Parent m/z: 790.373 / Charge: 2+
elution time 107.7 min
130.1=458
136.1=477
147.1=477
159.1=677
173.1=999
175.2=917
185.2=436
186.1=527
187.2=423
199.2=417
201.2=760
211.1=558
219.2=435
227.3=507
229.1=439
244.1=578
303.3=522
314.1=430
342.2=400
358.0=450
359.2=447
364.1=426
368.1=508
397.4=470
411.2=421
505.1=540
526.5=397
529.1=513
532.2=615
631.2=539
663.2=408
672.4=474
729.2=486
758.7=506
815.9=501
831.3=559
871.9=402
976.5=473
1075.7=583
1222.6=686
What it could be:
1. [+42.0106]-SVEFEDWLTQQR [very strong, 99%]
Formula: C70H102N18O24; Monoisotopic mass: 1578.7314 Da; Matched intensity: 37%; Backbone bonds with an ion: 8 of 11; Protein match: Maltokinase (mak, A0R6D9); Protein's organism: Mycolicibacterium smegmatis
Fragment assignments: {"y1": 175.2, "y2": 303.3, "y4": 532.2, "y6": 831.3, "y8": 1075.7, "y9": 1222.6, "b1": 130.1, "b2": 229.1, "b3": 358.0, "b4": 505.1, "b2-H2O": 211.1, "a2": 201.2, "Imm-W": 159.1}

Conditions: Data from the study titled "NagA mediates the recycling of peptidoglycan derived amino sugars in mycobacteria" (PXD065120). Sample: Mycolicibacterium smegmatis. The sample: material: whole cells; medium: Middlebrook 7H9; time: mid-exponential phase (OD600 0.8); genotype: nagA deletion mutant. Enzymatic digestion was performed using trypsin. The instrument used was Orbitrap Fusion. Fragment m/z values are accurate only to about 0.5.